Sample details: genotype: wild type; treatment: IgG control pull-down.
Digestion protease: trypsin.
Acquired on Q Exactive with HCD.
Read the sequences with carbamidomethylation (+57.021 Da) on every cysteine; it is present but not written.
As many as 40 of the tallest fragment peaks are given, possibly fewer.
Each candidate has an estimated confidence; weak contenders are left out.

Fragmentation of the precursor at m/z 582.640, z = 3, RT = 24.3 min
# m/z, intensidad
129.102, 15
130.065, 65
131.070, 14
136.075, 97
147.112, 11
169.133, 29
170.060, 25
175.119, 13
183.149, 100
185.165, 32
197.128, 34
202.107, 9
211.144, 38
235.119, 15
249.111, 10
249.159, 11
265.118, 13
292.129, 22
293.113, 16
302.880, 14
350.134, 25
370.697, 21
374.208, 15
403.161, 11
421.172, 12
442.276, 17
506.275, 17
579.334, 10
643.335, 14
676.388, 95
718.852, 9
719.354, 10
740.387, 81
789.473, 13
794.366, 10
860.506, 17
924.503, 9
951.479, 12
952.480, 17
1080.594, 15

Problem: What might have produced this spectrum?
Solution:
1. VPIYEGYALPHAIM(ox)R (confidence 0.99)

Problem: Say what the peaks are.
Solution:
175.12	y(1) +R
506.28	y(4) +AIM(ox)
643.34	y(5) +H
740.39	y(6) +P
370.70	y(6)^2+
924.50	y(8) +AL
718.85	y(12)^2+
197.13	b(2) +VP
442.28	y(4)-CH4SO
579.33	y(5)-CH4SO
676.39	y(6)-CH4SO
789.47	y(7)-CH4SO
860.51	y(8)-CH4SO
1080.59	y(10)-CH4SO
169.13	a(2)
292.13	internal GYA
350.13	internal YEG
374.21	internal PIY
421.17	internal EGYA
136.08	immonium Y
719.35	y(12)^2+ M+1